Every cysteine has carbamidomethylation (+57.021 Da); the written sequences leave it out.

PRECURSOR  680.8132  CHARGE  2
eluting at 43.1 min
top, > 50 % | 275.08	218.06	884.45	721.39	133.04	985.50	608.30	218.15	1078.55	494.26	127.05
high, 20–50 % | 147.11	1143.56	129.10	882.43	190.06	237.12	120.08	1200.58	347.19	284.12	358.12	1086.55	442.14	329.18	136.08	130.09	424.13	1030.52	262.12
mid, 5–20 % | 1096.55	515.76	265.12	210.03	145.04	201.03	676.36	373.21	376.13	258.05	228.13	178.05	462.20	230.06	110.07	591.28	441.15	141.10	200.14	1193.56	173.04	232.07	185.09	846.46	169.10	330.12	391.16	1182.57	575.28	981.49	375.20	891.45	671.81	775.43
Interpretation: CGGTTYLNFEAK (prob. 99%)
Chemical formula: C59H89N15O20S; Precursor error: -0.8 ppm; Explained intensity: 68%; Bond coverage: 11 of 11; Observed mass: 1359.612 Da; Residues whose order the peaks leave open: none
Fragment annotation: imm(F) at 120.08, y1-18 at 129.10, y1-17 at 130.09, a1 at 133.04, imm(Y) at 136.08, y1 at 147.11, a2 at 190.06, y2-18 at 200.14, b2 at 218.06, y2 at 218.15, int. LN at 228.13, int. TY-28 at 237.12, int. NF at 262.12, int. TY at 265.12, b3 at 275.08, y3-18 at 329.18, y3 at 347.19, b4-18 at 358.12, int. LNF at 375.20, b4 at 376.13, int. NFEA at 462.20, y4 at 494.26, y5 at 608.30, precursor-18^2 at 671.81, y6 at 721.39, y7 at 884.45, y8 at 985.50, y9 at 1086.55, y10 at 1143.56, y11-18 at 1182.57, y11 at 1200.58

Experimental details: Peptides were produced with trypsin as the protease. Mass spectrometer Q Exactive, fragmentation HCD.